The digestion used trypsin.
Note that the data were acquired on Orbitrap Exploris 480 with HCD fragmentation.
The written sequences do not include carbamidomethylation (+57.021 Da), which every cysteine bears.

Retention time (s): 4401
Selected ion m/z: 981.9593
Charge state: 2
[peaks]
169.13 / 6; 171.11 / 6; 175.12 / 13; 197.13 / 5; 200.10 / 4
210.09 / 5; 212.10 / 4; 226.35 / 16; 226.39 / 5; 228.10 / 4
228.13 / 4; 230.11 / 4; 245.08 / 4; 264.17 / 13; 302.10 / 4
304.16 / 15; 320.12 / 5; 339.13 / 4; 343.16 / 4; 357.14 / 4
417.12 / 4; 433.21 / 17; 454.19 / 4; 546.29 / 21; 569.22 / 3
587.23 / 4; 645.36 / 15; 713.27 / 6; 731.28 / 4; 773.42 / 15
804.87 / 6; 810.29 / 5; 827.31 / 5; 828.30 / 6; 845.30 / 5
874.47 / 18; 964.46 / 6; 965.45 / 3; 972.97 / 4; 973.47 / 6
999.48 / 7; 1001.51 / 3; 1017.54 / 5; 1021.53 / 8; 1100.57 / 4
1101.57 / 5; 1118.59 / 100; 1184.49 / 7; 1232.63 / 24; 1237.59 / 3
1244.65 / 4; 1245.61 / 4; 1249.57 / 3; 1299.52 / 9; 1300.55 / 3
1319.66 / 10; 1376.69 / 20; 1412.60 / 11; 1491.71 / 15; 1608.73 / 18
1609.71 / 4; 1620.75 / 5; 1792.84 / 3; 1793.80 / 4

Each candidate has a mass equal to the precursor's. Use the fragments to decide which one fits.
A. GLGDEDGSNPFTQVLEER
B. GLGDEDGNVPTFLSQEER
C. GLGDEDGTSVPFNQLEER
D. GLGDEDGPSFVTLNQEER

GLGDEDGSNPFTQVLEER, choice A.

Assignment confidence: 0.99
Ion assignments: b2+ (171.11), y1+ (175.12), int NP (212.10), b3+ (228.13), int TQ (230.11), int DE (245.08), int GDE (302.10), y2+ (304.16), b4+ (343.16), int GDED (417.12), y3+ (433.21), b5-H2O+ (454.19), y4+ (546.29), b6-H2O+ (569.22), b6+ (587.23), y5+ (645.36), b8-H2O+ (713.27), b8+ (731.28), y6+ (773.42), b9-NH3+ (828.30), y7+ (874.47), y8+ (1021.53), y9-H2O+ (1100.57), y9-NH3+ (1101.57), y9+ (1118.59), y10+ (1232.63), b13-H2O+ (1300.55), y11+ (1319.66), y12+ (1376.69), y13+ (1491.71), y14+ (1620.75)